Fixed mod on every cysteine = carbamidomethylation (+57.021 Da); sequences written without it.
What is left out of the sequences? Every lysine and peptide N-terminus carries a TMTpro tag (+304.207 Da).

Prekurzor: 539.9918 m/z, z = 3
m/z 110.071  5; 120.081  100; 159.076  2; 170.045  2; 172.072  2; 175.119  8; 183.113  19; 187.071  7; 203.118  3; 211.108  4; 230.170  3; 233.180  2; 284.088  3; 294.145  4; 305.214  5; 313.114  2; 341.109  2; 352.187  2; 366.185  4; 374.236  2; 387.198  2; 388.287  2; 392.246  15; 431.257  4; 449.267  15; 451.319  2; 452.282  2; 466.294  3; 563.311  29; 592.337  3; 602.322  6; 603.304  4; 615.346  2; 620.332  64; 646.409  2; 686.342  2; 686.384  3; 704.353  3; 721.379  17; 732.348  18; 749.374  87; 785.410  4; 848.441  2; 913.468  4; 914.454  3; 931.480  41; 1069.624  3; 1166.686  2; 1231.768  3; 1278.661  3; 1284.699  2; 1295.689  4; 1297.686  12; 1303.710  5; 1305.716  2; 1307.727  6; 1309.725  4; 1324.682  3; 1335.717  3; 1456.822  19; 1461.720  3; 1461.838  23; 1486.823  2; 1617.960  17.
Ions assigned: F immonium (120.081), prec+ (1617.960), y1+ (175.119), cleaved tag (305.214), b5+ (1231.768), b3+ (686.384), y3+ (387.198), y7+ (1166.686), b2+ (615.346), b1+ (452.282)
Best match: FYALKPDR (firm)
Mods: only the fixed ones
Molecular formula: C64[13C]14H122N14[15N]4O18
Calculated monoisotopic mass: 1616.9536 Da
Share of listed intensity explained: 23%
Observed mass: 1616.954 Da

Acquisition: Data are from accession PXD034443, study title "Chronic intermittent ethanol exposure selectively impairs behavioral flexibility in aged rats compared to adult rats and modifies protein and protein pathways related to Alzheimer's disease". Species of origin: Rattus norvegicus. Digestion was done with trypsin. Data were collected on Q Exactive HF.